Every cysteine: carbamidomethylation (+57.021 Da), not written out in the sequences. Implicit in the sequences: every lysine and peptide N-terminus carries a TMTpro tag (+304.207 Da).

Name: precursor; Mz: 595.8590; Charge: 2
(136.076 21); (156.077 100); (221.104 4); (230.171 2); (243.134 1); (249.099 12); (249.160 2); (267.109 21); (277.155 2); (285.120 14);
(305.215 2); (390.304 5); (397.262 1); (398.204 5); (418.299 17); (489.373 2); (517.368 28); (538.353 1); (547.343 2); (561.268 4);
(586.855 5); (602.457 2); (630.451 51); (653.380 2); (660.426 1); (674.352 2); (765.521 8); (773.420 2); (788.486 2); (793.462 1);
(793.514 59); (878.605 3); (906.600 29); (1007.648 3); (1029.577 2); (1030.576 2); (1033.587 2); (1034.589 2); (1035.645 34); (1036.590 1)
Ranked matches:
1. LVLYLEH: high
Modified residues: only the fixed ones
Precursor error: +0.2 ppm
Explained intensity: 92%
Bonds covered: 6 of 6
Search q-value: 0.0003
Protein's organism: Mus musculus
Precursor neutral mass: 1189.703 Da
Peptide ends: one end was not made by the enzyme
Annotation:
(136.076 21) imm(Y); (156.077 100) y1; (221.104 4) ?; (230.171 2) ?; (243.134 1) LE internal; (249.099 12) ?; (249.160 2) LY-CO internal; (267.109 21) y2-H2O; (277.155 2) LY internal; (285.120 14) y2;
(305.215 2) tag ion; (390.304 5) a1; (397.262 1) ?; (398.204 5) y3; (418.299 17) b1; (489.373 2) a2; (517.368 28) b2; (538.353 1) ?; (547.343 2) ?; (561.268 4) y4;
(586.855 5) precursor-H2O++; (602.457 2) a3; (630.451 51) b3; (653.380 2) ?; (660.426 1) ?; (674.352 2) y5; (765.521 8) a4; (773.420 2) y6; (788.486 2) ?; (793.462 1) ?;
(793.514 59) b4; (878.605 3) a5; (906.600 29) b5; (1007.648 3) a6; (1029.577 2) ?; (1030.576 2) ?; (1033.587 2) ?; (1034.589 2) ?; (1035.645 34) b6; (1036.590 1) ?

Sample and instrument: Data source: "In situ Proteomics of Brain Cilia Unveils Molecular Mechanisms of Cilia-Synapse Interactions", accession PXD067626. Species sampled: Mus musculus. Cleaved with trypsin. Tandem mass spectra were obtained by HCD.